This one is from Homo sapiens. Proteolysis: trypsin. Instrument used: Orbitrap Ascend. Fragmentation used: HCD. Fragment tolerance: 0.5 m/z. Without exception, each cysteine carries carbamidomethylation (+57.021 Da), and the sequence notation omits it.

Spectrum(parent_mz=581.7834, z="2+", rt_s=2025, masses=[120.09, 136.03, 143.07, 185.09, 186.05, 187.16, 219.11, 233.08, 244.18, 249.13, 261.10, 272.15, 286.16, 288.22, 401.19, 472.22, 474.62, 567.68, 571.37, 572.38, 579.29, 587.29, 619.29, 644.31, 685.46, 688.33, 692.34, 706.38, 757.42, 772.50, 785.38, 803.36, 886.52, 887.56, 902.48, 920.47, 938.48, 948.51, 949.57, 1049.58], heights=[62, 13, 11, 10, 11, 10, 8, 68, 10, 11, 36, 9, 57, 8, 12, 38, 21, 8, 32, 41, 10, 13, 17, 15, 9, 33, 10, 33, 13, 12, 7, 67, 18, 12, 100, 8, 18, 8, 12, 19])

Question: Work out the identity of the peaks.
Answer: 185.09 y1 +R[Label:13C(6)15N(4)] | 286.16 y2 +T | 401.19 y3 +D | 472.22 y4 +A | 587.29 y5 +D | 688.33 y6 +T | 803.36 y7 +D | 902.48 y8 +V | 1049.58 y9 +F | 261.10 b2 +LF | 785.38 y7-18 | 244.18 b2-17 | 233.08 a2 | 572.38 precursor-18^2 | 120.09 imm(F)

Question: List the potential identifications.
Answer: LFVDTDADTR[Label:13C(6)15N(4)]
Confidence: secure
Not ruled out: none close